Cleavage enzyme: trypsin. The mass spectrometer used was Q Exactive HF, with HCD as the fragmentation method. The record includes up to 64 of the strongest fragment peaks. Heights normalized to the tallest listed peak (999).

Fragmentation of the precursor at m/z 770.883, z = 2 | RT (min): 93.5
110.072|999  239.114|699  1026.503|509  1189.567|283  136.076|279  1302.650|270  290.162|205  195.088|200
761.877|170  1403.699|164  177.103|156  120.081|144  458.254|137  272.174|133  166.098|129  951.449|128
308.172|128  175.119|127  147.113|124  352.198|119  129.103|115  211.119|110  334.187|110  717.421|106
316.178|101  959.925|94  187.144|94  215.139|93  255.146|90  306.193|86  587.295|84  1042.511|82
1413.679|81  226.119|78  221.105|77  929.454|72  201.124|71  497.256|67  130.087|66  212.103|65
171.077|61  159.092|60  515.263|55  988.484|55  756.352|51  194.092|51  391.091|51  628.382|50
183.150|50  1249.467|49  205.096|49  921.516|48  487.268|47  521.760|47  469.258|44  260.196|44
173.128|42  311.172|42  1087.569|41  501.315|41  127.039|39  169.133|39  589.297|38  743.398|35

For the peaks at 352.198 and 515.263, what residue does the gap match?
The interval measures 163.065 and matches tyrosine (Y), residue mass 163.063.

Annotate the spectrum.
175.119 → y1
272.174 → y2
458.254 → y3
587.295 → y4
929.454 → y7
1026.503 → y8
1189.567 → y9
1302.650 → y10
1403.699 → y11
239.114 → b2
352.198 → b3
515.263 → b4
255.146 → y2-NH3
221.105 → b2-H2O
334.187 → b3-H2O
497.256 → b4-H2O
211.119 → a2
487.268 → a4
761.877 → precursor-H2O(2+)
187.144 → internal-TI-CO
212.103 → internal-PN
215.139 → internal-TI
311.172 → internal-PNV
110.072 → Imm-H
136.076 → Imm-Y
159.092 → Imm-W

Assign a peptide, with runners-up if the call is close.
HTIYPNVEEWPR
Conf.: 0.99
Not ruled out: none found

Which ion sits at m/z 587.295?
The signal at m/z 587.295 is annotated y4: the last 4 residues (EWPR), charge 1+.

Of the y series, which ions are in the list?
y1, y2, y3, y4, y7, y8, y9, y10 and y11.

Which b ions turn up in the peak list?
b2, b3 and b4.